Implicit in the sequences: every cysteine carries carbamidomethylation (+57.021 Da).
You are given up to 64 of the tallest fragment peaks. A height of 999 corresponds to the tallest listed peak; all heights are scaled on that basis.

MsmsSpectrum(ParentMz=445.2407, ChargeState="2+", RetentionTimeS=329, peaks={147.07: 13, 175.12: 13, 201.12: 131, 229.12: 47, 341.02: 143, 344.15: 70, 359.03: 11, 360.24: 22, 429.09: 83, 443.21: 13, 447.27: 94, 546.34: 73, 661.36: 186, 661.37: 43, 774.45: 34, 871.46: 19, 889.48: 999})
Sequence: DLDVSGKR
Confidence: 0.99
Modifications: none; Elemental formula: C36H64N12O14; Calculated mass: 888.4665 Da; Backbone bonds with an ion: 6 of 7; Residues whose order the peaks leave open: G6-K7
Labelled peaks: y(1) = 175.12; a(2) = 201.12; b(2) = 229.12; b(3) = 344.15; y(3) = 360.24; b(4) = 443.21; y(4) = 447.27; y(5) = 546.34; y(6) = 661.36; y(7) = 774.45; prec = 889.48

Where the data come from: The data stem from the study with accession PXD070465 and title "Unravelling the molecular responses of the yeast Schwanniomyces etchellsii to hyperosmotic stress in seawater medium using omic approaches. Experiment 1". Sample conditions: organism: Schwanniomyces etchellsii; strain: CECT 11406; material: yeast cells. The peptides come from proteins digested with trypsin. Spectrometer: TripleTOF 6600+.